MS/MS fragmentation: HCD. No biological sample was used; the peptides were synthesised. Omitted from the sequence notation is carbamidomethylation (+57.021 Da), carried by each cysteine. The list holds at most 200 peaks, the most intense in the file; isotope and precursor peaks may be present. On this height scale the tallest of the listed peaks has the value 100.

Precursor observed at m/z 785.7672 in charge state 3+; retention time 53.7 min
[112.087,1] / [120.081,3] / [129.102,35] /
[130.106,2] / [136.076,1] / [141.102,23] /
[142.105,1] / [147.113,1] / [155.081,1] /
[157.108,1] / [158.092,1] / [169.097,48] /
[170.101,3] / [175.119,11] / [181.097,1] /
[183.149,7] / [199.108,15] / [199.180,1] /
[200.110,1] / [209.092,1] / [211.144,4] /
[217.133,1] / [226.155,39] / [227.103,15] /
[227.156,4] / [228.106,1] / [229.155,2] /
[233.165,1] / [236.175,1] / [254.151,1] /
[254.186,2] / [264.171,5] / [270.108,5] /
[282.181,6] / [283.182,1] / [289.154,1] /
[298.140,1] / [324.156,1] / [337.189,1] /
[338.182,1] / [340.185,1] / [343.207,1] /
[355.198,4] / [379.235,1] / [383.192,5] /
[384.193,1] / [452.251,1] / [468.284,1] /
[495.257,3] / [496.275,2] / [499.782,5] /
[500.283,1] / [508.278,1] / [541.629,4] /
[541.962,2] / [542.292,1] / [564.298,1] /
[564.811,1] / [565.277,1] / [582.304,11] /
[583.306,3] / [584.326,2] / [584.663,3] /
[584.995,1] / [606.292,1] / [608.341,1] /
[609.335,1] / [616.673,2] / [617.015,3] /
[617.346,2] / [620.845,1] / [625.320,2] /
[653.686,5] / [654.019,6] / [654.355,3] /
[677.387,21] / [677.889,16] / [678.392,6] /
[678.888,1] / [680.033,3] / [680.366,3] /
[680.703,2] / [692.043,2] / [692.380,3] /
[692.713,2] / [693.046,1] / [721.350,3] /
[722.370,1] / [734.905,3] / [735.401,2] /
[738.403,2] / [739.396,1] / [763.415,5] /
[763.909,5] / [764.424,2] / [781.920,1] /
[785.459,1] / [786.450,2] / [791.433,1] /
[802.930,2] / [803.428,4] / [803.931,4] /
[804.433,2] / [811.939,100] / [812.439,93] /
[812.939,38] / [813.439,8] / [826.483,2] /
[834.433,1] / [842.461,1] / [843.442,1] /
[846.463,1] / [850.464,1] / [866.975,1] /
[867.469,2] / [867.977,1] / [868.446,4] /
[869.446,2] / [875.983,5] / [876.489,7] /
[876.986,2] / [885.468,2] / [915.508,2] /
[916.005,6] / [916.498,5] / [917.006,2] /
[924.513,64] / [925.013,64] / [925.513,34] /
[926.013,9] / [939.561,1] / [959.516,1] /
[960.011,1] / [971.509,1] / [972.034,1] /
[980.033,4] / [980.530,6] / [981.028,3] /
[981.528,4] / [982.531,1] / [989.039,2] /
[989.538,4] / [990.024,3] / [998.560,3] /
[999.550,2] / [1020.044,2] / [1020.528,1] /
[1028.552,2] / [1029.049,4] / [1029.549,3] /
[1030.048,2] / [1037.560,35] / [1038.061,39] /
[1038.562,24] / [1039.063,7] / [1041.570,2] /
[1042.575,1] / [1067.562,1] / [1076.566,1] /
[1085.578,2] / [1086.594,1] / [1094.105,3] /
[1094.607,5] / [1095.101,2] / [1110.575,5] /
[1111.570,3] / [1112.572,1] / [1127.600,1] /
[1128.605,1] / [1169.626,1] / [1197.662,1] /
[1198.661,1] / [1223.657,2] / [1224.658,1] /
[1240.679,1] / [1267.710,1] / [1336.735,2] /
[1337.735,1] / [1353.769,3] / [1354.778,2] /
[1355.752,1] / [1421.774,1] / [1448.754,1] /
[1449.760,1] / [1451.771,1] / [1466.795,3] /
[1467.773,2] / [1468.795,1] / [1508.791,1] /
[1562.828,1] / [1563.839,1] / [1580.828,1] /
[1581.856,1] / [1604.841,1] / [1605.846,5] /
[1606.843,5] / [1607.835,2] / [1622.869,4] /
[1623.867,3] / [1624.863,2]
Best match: APIPEPKPGDLIEIFRPFYR (prob. 99%)
Monoisotopic mass: 2354.2787 Da; Intensity explained: 86%; Bond coverage: 17 of 19; Residues whose order the peaks leave open: A1-P2, P17-F18
Peak assignments: {"811.94": "y(13)^2", "812.44": "y(13)^2+i", "925.01": "y(15)^2+i", "924.51": "y(15)^2", "169.10": "b(2)", "226.16": "internal PK", "1038.06": "y(17)^2+i", "812.94": "y(13)^2+2i", "1037.56": "y(17)^2", "925.51": "y(15)^2+2i", "1038.56": "y(17)^2+2i", "141.10": "a(2)", "677.39": "y(10)^2", "677.89": "y(10)^2+i", "199.11": "internal PE-CO", "227.10": "internal PE", "175.12": "y(1)", "582.30": "y(4)", "926.01": "y(15)^2+3i", "813.44": "y(13)^2+3i", "1039.06": "y(17)^2+3i", "183.15": "internal PI-CO", "876.49": "y(14)^2+i", "678.39": "y(10)^2+2i", "916.01": "y(15)-NH3^2", "282.18": "b(3)", "980.53": "y(16)-H2O^2+i", "264.17": "b(3)-H2O", "383.19": "internal PGDL", "763.42": "y(12)^2", "875.98": "y(14)^2", "1110.58": "y(8)-NH3", "499.78": "y(7)^2", "270.11": "internal PGD", "1605.85": "y(13)-NH3", "1606.84": "y(13)-NH3+i", "1094.61": "y(18)^2+i", "989.54": "y(16)^2+i", "1029.05": "y(17)-NH3^2", "868.45": "y(6)-NH3", "980.03": "y(16)-H2O^2", "211.14": "internal PI", "803.93": "y(13)-NH3^2+i", "803.43": "y(13)-NH3^2", "227.16": "internal PK+i", "981.53": "y(16)-H2O^2+3i", "355.20": "internal EPK", "1622.87": "y(13)", "1029.55": "y(17)-NH3^2+i", "120.08": "imm. F", "1111.57": "y(8)-NH3+i", "692.38": "y(17)^3+i", "1094.11": "y(18)^2", "1623.87": "y(13)+i", "998.56": "y(7)", "170.10": "b(2)+i", "981.03": "y(16)-H2O^2+2i", "583.31": "y(4)+i", "495.26": "internal PKPGD", "734.91": "y(11)^2", "1353.77": "y(10)", "1354.78": "y(10)+i", "625.32": "internal PGDLIE", "692.04": "y(17)^3", "989.04": "y(16)^2", "869.45": "y(6)-NH3+i", "738.40": "y(5)", "496.28": "internal PGDLI", "1030.05": "y(17)-NH3^2+2i", "692.71": "y(17)^3+2i", "876.99": "y(14)^2+2i", "735.40": "y(11)^2+i", "1607.84": "y(13)-NH3+2i", "1085.58": "y(18)-NH3^2", "1223.66": "y(9)-NH3", "885.47": "y(6)", "1028.55": "y(17)-H2O^2", "1336.74": "y(10)-NH3", "867.47": "y(14)-NH3^2", "802.93": "y(13)-H2O^2", "1095.10": "y(18)^2+2i", "915.51": "y(15)-H2O^2", "254.19": "a(3)", "1624.86": "y(13)+2i", "804.43": "y(13)-NH3^2+2i", "452.25": "internal PEPK", "867.98": "y(14)-NH3^2+i", "142.11": "a(2)+i", "1224.66": "y(9)-NH3+i", "228.11": "internal PE+i", "324.16": "internal PEP", "337.19": "internal EPK-H2O", "200.11": "internal PE-CO+i", "500.28": "y(7)^2+i", "379.24": "b(4)", "136.08": "imm. Y", "620.85": "y(9)^2", "678.89": "y(10)^2+3i", "1112.57": "y(8)-NH3+2i", "693.05": "y(17)^3+3i", "608.34": "internal PKPGDL", "1127.60": "y(8)", "1240.68": "y(9)", "340.19": "internal IPE", "564.30": "y(8)^2", "565.28": "y(4)-NH3", "1128.61": "y(8)+i", "1337.74": "y(10)-NH3+i", "1468.80": "y(11)", "338.18": "y(2)", "508.28": "b(5)", "384.19": "internal PGDL+i", "866.98": "y(14)-H2O^2", "157.11": "y(1)-H2O", "112.09": "imm. R-NH3", "158.09": "y(1)-NH3", "1508.79": "y(12)-NH3", "209.09": "internal PE-H2O", "155.08": "internal PG", "283.18": "b(3)+i", "1451.77": "y(11)-NH3"}